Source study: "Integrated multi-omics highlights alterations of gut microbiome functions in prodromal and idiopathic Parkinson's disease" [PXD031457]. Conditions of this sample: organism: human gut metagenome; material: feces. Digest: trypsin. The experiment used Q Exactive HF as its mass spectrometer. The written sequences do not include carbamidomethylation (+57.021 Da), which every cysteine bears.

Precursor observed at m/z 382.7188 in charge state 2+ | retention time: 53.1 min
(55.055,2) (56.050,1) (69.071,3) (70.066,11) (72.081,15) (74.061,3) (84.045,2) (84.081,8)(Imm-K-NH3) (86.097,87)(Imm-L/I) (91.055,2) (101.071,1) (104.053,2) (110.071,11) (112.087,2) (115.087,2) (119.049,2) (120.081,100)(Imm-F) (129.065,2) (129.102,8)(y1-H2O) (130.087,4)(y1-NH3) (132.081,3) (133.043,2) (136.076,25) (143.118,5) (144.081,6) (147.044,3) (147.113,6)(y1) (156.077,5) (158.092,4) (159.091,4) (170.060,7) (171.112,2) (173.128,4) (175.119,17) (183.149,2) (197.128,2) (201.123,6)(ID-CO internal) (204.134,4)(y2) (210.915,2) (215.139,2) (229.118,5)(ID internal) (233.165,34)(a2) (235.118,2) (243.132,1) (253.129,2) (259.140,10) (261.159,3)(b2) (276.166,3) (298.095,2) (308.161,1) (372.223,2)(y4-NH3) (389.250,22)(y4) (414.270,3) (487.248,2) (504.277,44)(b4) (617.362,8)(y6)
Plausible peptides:
1. FIDKGGK (0.98)
Chemical formula: C35H57N9O10
Precursor error: +0.3 ppm
Share of listed intensity explained: 65%
Cleavages seen: 6 of 6
Precursor neutral mass: 763.423 Da